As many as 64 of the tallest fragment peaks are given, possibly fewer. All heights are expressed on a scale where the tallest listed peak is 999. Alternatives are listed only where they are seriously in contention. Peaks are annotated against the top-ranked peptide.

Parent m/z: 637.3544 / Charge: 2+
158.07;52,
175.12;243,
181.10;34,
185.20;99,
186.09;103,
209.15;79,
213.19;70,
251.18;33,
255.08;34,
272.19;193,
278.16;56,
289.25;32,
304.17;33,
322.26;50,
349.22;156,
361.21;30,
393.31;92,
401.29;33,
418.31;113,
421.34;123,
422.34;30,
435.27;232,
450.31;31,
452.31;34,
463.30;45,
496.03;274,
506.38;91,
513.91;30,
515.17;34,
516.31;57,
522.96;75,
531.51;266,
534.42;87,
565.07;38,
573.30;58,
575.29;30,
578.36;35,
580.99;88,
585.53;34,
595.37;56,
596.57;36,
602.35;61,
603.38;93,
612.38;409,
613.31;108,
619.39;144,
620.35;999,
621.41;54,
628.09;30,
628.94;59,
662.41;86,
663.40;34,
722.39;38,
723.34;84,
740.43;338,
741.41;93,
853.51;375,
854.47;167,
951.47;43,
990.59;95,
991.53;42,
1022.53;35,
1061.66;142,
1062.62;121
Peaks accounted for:
175.12,y1
304.17,y2
401.29,y3
515.17,y4
612.38,y5
740.43,y6
853.51,y7
990.59,y8
496.03,y8 2+
1061.66,y9
531.51,y9 2+
580.99,y10 2+
213.19,b2
421.34,b4
534.42,b5
662.41,b6
158.07,y1-NH3
595.37,y5-NH3
722.39,y6-H2O
723.34,y6-NH3
418.31,y7-H2O 2+
516.31,b5-H2O
185.20,a2
393.31,a4
506.38,a5
422.34,b4 isotope
613.31,y5 isotope
663.40,b6 isotope
741.41,y6 isotope
854.47,y7 isotope
991.53,y8 isotope
1062.62,y9 isotope
Matches: {"LVAHLQPNPER": "99%"}
Elemental formula: C56H92N18O16
Calculated monoisotopic mass: 1272.6939 Da
Precursor error: +0.3 ppm
Explained intensity: 57%
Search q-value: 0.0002
Observed mass: 1272.694 Da

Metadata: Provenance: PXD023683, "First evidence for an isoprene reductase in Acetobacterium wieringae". Conditions of this sample: organism: enrichment culture (Acetobacterium wieringae and Comamonas sp.); material: cells; medium: H2/bicarbonate minimal medium; treatment: no isoprene; time: 10 days. Protease used: trypsin. The fragmentation method was HCD, and the measurements were made on Orbitrap Fusion Lumos. Expect fragment mass errors of up to 0.5 m/z.